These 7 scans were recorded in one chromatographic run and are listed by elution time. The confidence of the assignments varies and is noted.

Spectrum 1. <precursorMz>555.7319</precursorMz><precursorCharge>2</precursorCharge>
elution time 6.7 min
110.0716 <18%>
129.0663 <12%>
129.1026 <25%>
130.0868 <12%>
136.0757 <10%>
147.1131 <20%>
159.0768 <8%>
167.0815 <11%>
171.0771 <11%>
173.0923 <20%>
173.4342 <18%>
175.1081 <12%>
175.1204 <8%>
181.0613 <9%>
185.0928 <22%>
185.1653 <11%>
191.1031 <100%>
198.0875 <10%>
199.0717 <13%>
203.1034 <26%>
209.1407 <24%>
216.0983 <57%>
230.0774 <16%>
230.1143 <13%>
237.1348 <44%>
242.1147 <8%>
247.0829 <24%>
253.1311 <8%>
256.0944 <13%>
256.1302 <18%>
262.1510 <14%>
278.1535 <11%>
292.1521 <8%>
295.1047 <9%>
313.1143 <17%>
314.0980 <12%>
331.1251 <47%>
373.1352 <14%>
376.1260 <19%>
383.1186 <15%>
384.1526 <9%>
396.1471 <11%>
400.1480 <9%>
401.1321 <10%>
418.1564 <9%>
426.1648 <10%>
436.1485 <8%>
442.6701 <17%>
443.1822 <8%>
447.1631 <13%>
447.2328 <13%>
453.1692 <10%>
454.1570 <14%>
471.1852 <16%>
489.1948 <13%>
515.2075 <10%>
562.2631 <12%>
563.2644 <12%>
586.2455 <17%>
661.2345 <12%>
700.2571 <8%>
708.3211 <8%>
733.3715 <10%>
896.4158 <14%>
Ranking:
* TNDSAGDGTTTA	secure, 99%
PTMs: none
Backbone bonds with an ion: 6 of 11
Cleavage: one end was not made by the enzyme
Order not fixed by the main ion series: T1-N2, G6-T9, T11-A12
Fragment ions:
191.1031,y2 +TA
292.1521,y3 +T
216.0983,b2 +TN
331.1251,b3 +D
418.1564,b4 +S
489.1948,b5 +A
173.0923,y2-H2O
198.0875,b2-H2O
199.0717,b2-NH3
313.1143,b3-H2O
314.0980,b3-NH3
400.1480,b4-H2O
401.1321,b4-NH3
471.1852,b5-H2O
700.2571,b8-H2O
230.0774,int GDG

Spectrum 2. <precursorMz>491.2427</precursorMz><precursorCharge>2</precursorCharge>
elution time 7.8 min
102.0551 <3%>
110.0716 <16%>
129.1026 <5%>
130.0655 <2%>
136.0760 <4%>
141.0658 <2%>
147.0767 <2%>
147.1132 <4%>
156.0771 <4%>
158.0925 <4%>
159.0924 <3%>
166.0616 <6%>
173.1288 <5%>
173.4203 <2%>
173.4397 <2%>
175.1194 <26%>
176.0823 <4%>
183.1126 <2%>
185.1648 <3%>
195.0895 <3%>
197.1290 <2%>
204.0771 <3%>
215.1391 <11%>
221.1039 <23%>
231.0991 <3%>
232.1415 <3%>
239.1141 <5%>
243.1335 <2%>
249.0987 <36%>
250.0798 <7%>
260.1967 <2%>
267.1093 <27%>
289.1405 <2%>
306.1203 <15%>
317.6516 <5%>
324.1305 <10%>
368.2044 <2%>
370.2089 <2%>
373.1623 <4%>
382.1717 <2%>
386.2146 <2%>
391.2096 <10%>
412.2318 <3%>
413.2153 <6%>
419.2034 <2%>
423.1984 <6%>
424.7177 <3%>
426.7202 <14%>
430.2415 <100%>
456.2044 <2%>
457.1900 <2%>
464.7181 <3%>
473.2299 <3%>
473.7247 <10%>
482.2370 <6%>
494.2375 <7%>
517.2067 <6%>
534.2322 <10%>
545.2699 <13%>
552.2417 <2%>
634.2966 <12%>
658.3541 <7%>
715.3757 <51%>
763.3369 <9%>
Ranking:
* EHGIDPTGR	secure, 99%
PTMs: none
Backbone bonds with an ion: 7 of 8
Cleavage: one end was not made by the enzyme
Order not fixed by the main ion series: P6-T7
Fragment ions:
175.1194,y1 +R
232.1415,y2 +G
430.2415,y4 +PT
545.2699,y5 +D
658.3541,y6 +I
715.3757,y7 +G
426.7202,y8(2+) +H
267.1093,b2 +EH
324.1305,b3 +G
552.2417,b5 +ID
158.0925,y1-NH3
412.2318,y4-H2O
413.2153,y4-NH3
249.0987,b2-H2O
306.1203,b3-H2O
419.2034,b4-H2O
534.2322,b5-H2O
102.0551,a1
239.1141,a2
482.2370,precursor-H2O(2+)
195.0895,int HG
423.1984,int HGID
110.0716,imm. H

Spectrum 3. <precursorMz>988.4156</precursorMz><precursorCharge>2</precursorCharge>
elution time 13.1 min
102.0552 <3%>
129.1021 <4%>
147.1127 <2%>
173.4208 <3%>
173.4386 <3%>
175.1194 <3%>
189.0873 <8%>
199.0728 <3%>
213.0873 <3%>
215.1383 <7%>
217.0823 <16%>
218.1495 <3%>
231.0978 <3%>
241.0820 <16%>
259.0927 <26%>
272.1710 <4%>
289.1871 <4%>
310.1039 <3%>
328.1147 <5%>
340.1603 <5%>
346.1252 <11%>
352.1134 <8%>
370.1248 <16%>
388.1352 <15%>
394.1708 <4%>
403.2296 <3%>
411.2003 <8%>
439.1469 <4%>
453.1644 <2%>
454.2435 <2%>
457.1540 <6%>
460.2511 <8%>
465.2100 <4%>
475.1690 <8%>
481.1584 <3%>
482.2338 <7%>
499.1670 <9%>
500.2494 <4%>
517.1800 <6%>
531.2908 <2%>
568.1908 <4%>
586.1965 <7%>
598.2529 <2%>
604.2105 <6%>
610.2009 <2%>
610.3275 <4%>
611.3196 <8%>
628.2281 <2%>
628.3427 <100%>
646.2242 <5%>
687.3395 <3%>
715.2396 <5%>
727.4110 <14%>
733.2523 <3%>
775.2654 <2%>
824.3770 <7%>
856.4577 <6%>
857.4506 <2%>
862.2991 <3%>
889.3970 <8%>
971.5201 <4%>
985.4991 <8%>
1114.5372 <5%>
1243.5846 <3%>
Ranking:
* SEEEEEEEEEVPAGNAAK	secure, 99%
PTMs: none
Backbone bonds with an ion: 16 of 17
Cleavage: one end was not made by the enzyme
Order not fixed by the main ion series: S1-E2
Fragment ions:
147.1127,y1 +K
218.1495,y2 +A
289.1871,y3 +A
403.2296,y4 +N
460.2511,y5 +G
531.2908,y6 +A
628.3427,y7 +P
727.4110,y8 +V
856.4577,y9 +E
985.4991,y10 +E
1114.5372,y11 +E
1243.5846,y12 +E
217.0823,b2 +SE
346.1252,b3 +E
475.1690,b4 +E
604.2105,b5 +E
733.2523,b6 +E
862.2991,b7 +E
129.1021,y1-H2O
611.3196,y7-NH3
199.0728,b2-H2O
328.1147,b3-H2O
457.1540,b4-H2O
586.1965,b5-H2O
715.2396,b6-H2O
189.0873,a2
231.0978,int EE-CO
241.0820,int EE-H2O
259.0927,int EE
340.1603,int PAGN
370.1248,int EEE-H2O
388.1352,int EEE
411.2003,int PAGNA
482.2338,int PAGNAA
517.1800,int EEEE
102.0552,imm. E

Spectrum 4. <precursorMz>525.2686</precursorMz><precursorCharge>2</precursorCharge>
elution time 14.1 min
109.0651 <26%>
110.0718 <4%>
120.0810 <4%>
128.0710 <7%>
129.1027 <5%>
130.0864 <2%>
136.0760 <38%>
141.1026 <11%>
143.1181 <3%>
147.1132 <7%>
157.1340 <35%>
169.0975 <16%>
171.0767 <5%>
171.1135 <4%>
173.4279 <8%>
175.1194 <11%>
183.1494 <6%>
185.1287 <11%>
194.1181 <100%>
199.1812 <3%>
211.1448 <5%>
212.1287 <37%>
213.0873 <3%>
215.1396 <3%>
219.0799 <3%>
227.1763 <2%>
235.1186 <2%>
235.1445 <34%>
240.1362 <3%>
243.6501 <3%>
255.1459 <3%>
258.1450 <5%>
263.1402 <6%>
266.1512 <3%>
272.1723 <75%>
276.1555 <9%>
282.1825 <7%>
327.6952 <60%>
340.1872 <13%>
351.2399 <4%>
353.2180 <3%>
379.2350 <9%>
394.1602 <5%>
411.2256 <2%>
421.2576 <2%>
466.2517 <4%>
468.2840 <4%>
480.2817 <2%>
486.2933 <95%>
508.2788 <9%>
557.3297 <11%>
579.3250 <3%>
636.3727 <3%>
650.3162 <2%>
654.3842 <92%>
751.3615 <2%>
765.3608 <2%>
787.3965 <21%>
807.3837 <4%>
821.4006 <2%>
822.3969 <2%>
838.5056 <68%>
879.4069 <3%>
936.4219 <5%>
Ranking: not identified

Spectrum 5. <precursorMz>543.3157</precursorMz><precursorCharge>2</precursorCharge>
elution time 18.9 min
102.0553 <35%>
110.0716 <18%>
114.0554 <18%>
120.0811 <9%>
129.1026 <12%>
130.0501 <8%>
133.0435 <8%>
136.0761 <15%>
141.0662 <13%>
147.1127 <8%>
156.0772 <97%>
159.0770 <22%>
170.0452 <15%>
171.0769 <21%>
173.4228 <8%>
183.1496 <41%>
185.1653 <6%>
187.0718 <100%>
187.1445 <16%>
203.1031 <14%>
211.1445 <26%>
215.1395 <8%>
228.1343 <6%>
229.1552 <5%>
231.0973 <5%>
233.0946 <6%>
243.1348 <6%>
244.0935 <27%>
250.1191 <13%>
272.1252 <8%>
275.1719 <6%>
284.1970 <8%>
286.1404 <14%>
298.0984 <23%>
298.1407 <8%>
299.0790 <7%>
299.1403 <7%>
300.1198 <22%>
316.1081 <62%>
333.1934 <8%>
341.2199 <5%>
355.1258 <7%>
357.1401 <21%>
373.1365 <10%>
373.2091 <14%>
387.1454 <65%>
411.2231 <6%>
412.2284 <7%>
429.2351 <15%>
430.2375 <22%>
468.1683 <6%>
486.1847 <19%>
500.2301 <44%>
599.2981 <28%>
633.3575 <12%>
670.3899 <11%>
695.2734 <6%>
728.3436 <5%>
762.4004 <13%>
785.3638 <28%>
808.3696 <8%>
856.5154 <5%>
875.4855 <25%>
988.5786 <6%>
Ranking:
* PLLESGTLGAK	probable, 90%
PTMs: none
Backbone bonds with an ion: 5 of 10
Order not fixed by the main ion series: P1-L2, S5-L8, G9-A10
Fragment ions:
147.1127,y1 +K
275.1719,y3 +GA
633.3575,y7
762.4004,y8 +E
875.4855,y9 +L
211.1445,b2 +PL
129.1026,y1-H2O
183.1496,a2
102.0553,imm. E

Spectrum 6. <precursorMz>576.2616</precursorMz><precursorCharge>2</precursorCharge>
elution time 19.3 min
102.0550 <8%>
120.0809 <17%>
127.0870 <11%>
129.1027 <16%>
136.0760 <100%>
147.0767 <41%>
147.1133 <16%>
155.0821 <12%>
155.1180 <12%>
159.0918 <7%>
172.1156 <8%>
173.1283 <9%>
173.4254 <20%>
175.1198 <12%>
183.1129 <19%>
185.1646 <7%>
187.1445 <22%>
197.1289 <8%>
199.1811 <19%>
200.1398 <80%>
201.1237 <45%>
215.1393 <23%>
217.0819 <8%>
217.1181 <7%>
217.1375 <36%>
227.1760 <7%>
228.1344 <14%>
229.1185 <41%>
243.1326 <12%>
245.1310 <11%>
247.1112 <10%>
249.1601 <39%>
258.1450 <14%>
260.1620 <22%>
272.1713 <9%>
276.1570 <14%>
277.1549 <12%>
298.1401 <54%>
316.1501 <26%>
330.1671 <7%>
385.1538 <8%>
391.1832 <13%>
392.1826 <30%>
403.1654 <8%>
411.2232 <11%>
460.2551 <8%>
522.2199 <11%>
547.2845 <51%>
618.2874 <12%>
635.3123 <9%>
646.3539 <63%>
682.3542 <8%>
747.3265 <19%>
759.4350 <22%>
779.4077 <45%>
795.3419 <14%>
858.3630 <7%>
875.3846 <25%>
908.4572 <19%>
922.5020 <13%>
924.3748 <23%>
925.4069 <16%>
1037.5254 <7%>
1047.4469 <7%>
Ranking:
* NIEC(cam)LMDEK	probable, 95%
PTMs: carbamidomethylation on C4
Backbone bonds with an ion: 7 of 8
Cleavage: one end was not made by the enzyme
Order not fixed by the main ion series: N1-I2
Fragment ions:
147.1133,y1 +K
276.1570,y2 +E
391.1832,y3 +D
522.2199,y4 +M
635.3123,y5 +L
795.3419,y6 +C(cam)
924.3748,y7 +E
228.1344,b2 +NI
129.1027,y1-H2O
258.1450,y2-H2O
618.2874,y5-NH3
858.3630,b7-H2O
200.1398,a2
102.0550,imm. E

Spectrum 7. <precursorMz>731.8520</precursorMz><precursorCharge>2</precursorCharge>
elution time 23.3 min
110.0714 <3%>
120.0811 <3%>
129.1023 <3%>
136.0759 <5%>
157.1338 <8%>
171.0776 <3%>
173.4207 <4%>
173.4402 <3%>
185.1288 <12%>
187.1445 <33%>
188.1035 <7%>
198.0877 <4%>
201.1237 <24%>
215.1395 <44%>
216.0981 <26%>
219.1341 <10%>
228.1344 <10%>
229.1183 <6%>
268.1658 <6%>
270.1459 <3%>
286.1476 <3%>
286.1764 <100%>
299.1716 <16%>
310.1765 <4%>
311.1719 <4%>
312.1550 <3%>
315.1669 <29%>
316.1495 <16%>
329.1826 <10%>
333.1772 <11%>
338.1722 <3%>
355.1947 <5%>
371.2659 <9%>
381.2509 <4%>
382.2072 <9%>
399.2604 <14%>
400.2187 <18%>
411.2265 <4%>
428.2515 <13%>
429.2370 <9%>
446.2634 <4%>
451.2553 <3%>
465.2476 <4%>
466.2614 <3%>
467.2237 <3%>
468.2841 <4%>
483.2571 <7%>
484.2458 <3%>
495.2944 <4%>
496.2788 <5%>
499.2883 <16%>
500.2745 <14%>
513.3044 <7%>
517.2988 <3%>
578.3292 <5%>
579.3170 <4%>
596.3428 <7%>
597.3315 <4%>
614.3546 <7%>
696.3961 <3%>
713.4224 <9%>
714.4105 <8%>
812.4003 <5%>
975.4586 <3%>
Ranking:
* DLGTTYSC(cam)VGVYK	uncertain, 55%
Fragment ions:
310.1765,y2 +YK
466.2614,y4 +GV
812.4003,y7 +SC(cam)V
975.4586,y8 +Y
229.1183,b2 +DL
129.1023,y1-H2O
201.1237,a2
136.0759,imm. Y

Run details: Derived from Arabidopsis thaliana. Recorded for this sample: strain: T87 cell line; material: cultured cells; genotype: stably expressing 3xFLAG-10xHis-NRPE1 and GFP; extract: anti-FLAG affinity purified Pol V complex; medium: JPL3 medium. Proteins were digested with trypsin. Instrument: Q Exactive, HCD.